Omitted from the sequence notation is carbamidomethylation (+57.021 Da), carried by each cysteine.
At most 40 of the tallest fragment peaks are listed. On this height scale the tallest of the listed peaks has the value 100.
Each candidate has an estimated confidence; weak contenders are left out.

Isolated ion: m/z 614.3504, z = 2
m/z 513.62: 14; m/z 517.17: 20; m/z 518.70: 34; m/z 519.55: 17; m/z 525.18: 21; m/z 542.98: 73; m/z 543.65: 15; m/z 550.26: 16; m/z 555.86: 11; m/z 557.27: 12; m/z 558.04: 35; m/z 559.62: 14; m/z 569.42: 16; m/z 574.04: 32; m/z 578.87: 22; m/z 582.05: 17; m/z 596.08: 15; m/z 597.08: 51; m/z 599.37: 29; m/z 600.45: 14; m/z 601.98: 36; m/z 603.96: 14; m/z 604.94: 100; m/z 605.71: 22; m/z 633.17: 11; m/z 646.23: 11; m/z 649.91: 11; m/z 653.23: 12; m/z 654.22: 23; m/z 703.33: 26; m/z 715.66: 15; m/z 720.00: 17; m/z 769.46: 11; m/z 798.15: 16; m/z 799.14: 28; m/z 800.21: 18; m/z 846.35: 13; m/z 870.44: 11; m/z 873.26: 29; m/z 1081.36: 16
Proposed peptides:
1. GAILGIQ[+0.9840]GEIQK - 0.85
2. GAILGIQGEIQ[+0.9840]K - 0.10
Modifications: deamidation on Q7 | Intensity explained: 31% | Neutral mass: 1226.686 Da | Order not fixed by the main ion series: G1-A2, G5-I6, E9-Q11
Assigned peaks, taking the likeliest candidate:
  517.17 y4
  525.18 b6
  550.26 y10++
  574.04 y5
  604.94 precursor-H2O++
  654.22 b7
  703.33 y6
  873.26 y8
  1081.36 b11

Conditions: Digested with trypsin. Dissociation method: CID. Expect fragment mass errors of up to 0.5 m/z.